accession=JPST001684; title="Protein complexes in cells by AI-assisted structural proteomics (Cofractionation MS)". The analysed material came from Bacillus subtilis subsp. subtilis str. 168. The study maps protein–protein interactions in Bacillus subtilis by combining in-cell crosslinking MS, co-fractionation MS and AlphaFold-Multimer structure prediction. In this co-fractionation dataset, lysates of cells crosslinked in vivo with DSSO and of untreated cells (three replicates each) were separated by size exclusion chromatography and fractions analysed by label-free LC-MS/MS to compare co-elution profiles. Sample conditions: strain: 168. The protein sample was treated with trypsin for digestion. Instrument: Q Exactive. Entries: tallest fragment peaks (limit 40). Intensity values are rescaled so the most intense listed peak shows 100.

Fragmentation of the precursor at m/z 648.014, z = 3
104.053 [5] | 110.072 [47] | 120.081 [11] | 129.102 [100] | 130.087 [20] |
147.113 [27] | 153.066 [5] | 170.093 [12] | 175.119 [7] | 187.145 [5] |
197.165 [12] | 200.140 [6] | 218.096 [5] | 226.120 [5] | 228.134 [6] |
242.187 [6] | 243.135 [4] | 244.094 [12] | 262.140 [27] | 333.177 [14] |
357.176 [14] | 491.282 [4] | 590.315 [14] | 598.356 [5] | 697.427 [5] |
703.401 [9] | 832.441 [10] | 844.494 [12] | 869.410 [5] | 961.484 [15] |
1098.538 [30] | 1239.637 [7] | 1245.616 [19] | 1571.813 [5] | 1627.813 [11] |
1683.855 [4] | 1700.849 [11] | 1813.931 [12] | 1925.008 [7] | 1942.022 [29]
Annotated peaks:
147.113  y(1)
262.140  y(2)
333.177  y(3)
590.315  y(6)
703.401  y(7)
832.441  y(8)
961.484  y(9)
1098.538  y(10)
1245.616  y(11)
1571.813  y(14)
1700.849  y(15)
1813.931  y(16)
242.187  b(2)
598.356  b(5)
697.427  b(6)
844.494  b(7)
491.282  b(8) 2+
1239.637  b(10)
129.102  y(1)-H2O
130.087  y(1)-NH3
1942.022  prec
200.140  int(NI-CO)
228.134  int(NI)
243.135  int(LE)
244.094  int(EN)
357.176  int(LEN)
110.072  imm(H)
120.081  imm(F)
Peptide candidates:
  KLENIVFHEELGSLADK | confident
Molecular formula: C87H140N22O28; Calculated monoisotopic mass: 1941.0207 Da; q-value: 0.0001; Organism: Bacillus subtilis; Neutral mass: 1941.020 Da